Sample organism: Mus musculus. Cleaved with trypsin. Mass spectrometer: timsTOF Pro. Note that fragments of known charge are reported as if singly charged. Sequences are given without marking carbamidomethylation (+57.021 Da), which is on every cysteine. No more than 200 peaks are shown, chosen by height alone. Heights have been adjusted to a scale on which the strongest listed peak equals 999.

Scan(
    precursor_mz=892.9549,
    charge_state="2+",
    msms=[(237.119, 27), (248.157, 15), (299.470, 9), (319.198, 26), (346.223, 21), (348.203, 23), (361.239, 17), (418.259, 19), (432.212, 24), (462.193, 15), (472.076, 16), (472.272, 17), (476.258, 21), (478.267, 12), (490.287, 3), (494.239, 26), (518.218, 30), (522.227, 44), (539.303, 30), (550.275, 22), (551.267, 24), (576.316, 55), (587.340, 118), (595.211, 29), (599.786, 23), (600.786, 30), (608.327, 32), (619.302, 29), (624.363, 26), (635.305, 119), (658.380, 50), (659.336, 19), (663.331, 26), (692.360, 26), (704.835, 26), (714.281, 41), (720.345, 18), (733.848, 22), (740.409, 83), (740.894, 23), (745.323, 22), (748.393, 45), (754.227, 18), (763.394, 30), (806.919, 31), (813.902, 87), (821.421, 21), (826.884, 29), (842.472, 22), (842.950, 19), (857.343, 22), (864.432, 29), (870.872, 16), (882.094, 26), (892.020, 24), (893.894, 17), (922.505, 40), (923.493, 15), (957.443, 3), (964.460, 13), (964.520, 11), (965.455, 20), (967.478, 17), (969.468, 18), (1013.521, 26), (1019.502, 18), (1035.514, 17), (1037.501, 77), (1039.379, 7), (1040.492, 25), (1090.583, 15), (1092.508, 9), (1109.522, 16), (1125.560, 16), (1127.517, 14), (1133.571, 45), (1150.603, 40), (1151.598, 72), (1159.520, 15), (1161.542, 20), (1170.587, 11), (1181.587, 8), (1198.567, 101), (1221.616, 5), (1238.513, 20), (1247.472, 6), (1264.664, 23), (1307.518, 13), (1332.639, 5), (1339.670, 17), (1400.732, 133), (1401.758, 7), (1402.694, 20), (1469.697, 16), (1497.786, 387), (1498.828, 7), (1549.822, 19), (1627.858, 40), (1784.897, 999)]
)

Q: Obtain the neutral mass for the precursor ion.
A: 1783.895 Da; that is (m/z − 1.00728) times 2.

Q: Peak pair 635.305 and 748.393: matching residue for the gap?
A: The gap is 113.088, which matches leucine or isoleucine (L/I), residue mass 113.084.

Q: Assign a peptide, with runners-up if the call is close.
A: SAEPHLLDTYAPEITK
Match confidence: secure, 99%

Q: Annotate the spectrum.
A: 248.157 (y2), 348.203 (internal PHL), 361.239 (y3), 432.212 (b8²⁺), 472.272 (y4-H2O), 490.287 (y4), 522.227 (b5), 587.340 (y5), 599.786 (b11²⁺), 635.305 (b6), 658.380 (y6), 692.360 (y12-NH3²⁺), 740.409 (y13-H2O²⁺), 740.894 (y13-NH3²⁺), 748.393 (b7), 813.902 (y14²⁺), 821.421 (y7), 922.505 (y8), 964.460 (b9), 1019.502 (y9-H2O), 1037.501 (y9), 1109.522 (b10-H2O), 1127.517 (b10), 1133.571 (y10-NH3), 1150.603 (y10), 1198.567 (b11), 1400.732 (y12), 1497.786 (y13), 1784.897 (precursor)